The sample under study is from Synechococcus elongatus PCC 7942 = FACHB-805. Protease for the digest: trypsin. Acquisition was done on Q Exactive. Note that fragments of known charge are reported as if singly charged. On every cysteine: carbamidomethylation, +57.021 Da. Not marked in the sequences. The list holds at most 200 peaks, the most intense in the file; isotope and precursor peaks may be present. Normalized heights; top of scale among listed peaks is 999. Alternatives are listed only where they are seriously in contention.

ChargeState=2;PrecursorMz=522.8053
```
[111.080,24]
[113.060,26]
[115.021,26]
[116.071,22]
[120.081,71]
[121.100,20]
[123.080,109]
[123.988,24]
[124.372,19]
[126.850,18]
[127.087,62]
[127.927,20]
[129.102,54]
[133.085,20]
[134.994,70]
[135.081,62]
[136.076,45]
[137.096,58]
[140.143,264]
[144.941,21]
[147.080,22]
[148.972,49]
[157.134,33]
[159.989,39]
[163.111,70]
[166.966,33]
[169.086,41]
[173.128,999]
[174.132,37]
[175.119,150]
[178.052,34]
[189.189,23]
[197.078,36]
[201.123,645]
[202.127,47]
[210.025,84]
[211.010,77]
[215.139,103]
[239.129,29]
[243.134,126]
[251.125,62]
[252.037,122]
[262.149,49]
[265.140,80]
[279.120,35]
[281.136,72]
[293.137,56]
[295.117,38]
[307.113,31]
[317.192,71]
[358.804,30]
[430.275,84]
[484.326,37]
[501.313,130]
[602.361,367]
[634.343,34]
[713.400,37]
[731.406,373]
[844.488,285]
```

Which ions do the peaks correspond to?
173.128 a2; 174.132 a2 iso1; 175.119 y1; 201.123 b2; 202.127 b2 iso1; 215.139 int. LE-CO; 243.134 int. LE; 317.192 y3; 430.275 y4; 501.313 y5; 602.361 y6; 713.400 y7-H2O; 731.406 y7; 844.488 y8

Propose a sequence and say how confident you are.
SLLETALAAR (almost certain)

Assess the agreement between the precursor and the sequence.
The error is -1.4 ppm, given a calculated m/z of 522.8060.

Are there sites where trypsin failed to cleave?
Missed cleavages: none.

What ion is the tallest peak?
The ion observed at m/z 173.128 is a2. It represents the first 2 residues (SL), charge 1+, minus CO.

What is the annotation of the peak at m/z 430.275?
m/z 430.275 corresponds to y4, i.e. the last 4 residues (LAAR), charge 1+.